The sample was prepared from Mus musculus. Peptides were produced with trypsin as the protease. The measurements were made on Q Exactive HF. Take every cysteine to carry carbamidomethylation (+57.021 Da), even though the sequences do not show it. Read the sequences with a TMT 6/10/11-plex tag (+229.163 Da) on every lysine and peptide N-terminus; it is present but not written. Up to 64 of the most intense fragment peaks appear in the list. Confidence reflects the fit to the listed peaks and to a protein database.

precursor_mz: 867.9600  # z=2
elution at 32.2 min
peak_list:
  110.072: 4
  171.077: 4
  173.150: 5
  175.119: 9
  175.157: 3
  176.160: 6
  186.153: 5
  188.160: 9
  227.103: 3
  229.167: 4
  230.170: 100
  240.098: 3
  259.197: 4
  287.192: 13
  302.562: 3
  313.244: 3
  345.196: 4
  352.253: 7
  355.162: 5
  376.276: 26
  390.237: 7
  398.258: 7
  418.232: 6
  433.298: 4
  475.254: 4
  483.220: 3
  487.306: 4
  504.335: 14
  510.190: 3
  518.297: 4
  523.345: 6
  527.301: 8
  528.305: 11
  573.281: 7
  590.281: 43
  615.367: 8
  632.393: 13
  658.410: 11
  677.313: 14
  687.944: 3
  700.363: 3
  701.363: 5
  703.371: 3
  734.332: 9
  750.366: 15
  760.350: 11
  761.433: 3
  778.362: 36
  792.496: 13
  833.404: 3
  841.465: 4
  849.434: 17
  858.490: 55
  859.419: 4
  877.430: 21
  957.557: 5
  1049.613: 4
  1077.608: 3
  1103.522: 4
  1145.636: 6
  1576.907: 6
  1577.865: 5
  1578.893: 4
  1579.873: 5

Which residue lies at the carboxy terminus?
K = lysine.

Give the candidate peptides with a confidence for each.
GMGDSTVPEQQK
Match probability: 0.99

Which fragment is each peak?
  227.10 int PE
  230.17 tag ion
  259.20 a1
  287.19 b1
  355.16 int PEQ
  376.28 y1
  390.24 a2
  418.23 b2
  475.25 b3
  483.22 int PEQQ
  487.31 y2-NH3
  504.34 y2
  590.28 b4
  615.37 y3-NH3
  632.39 y3
  677.31 b5
  750.37 a6
  760.35 b6-H2O
  761.43 y4
  778.36 b6
  841.47 y5-NH3
  849.43 a7
  858.49 y5
  859.42 b7-H2O
  877.43 b7
  957.56 y6
  1103.52 b9
  1145.64 y8

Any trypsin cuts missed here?
Zero missed sites.